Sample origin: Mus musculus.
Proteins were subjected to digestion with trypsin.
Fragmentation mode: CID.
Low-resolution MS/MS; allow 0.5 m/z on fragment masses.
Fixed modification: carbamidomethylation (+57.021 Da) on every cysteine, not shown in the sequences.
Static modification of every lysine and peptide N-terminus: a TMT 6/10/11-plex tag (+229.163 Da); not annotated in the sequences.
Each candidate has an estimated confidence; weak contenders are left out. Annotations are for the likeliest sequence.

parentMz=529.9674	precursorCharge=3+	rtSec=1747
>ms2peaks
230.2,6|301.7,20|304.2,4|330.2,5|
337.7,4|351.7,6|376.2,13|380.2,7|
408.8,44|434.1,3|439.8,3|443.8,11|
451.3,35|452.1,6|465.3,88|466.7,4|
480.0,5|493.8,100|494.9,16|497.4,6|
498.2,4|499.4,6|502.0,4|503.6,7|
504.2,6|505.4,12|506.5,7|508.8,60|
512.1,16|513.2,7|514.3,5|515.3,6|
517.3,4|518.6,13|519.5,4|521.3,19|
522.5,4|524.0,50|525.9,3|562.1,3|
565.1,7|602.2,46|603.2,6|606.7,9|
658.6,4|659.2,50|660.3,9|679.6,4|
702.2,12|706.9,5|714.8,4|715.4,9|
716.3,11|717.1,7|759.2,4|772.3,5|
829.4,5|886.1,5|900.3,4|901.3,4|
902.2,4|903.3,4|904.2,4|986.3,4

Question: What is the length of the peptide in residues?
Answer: The peptide has 11 residues.

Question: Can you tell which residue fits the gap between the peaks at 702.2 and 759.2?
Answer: The separation is 57.0, consistent with glycine (G) at residue mass 57.0.

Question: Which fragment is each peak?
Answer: 376.2 -> y1; 505.4 -> y2; 602.2 -> y3; 301.7 -> y3++; 659.2 -> y4; 772.3 -> y5; 829.4 -> y6; 443.8 -> y7++; 512.1 -> y8++; 565.1 -> b3; 702.2 -> b4; 759.2 -> b5; 380.2 -> b5++; 408.8 -> b6++; 465.3 -> b7++; 493.8 -> b8++; 606.7 -> b10++; 524.0 -> precursor-H2O+++; 603.2 -> y3 isotope; 660.3 -> y4 isotope

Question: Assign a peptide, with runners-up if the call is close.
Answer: AYTHGGLGPEK, 0.99

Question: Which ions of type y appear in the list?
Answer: y1, y2, y3, y4, y5, y6, y7 and y8.

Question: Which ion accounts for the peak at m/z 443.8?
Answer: Peak m/z 443.8 -> y7++: the last 7 residues (GGLGPEK), charge 2+.